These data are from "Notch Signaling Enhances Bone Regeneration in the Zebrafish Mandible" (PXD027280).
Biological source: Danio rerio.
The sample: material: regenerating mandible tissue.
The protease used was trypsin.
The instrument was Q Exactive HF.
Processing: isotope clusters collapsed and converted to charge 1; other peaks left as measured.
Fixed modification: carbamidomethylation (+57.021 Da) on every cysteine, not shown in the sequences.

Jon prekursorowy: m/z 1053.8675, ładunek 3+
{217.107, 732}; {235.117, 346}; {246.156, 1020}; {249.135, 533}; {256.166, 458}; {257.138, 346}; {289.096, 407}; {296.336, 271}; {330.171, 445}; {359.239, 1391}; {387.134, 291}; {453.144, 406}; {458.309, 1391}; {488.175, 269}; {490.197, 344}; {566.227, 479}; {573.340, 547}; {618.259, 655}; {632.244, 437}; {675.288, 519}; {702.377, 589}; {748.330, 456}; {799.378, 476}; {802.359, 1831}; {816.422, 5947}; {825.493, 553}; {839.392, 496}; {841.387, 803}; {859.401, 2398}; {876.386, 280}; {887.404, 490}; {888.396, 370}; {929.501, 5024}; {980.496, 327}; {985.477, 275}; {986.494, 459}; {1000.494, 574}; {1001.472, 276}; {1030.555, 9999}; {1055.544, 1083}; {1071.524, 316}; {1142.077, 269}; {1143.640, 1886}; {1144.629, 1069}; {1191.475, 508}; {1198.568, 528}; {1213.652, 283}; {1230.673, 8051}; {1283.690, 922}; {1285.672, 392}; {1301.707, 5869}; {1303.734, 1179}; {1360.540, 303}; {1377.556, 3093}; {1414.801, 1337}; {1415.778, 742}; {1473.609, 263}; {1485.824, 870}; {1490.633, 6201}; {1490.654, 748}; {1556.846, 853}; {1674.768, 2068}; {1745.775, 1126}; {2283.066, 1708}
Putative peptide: TDICQGALGDCWLLAAIASLTLNEDVLAR [very high]
Mods: only the fixed ones
Molecular formula: C136H223N37O45S2
Calculated monoisotopic mass: 3158.5740 Da
Precursor mass error: +2.1 ppm
Matched intensity: 78%
Species: Danio rerio
Neutral mass: 3158.581 Da
Residues whose order the peaks leave open: T1-I3, A7-L8, G9-C11, A28-R29
Fragment annotation: 246.156 [y2], 256.166 [int. LAA], 289.096 [int. CQ], 330.171 [b3], 359.239 [y3], 458.309 [y4], 490.197 [b4], 573.340 [y5], 618.259 [b5], 675.288 [b6], 702.377 [y6], 816.422 [y7], 841.387 [b8-H2O], 859.401 [b8], 929.501 [y8], 1030.555 [y9], 1142.077 [y21-H2O++], 1143.640 [y10], 1191.475 [b11], 1213.652 [y11-NH3], 1230.673 [y11], 1283.690 [y12-H2O], 1301.707 [y12], 1360.540 [b12-NH3], 1377.556 [b12], 1414.801 [y13], 1473.609 [b13-NH3], 1485.824 [y14], 1490.633 [b13], 1556.846 [y15], 1674.768 [b15], 1745.775 [b16]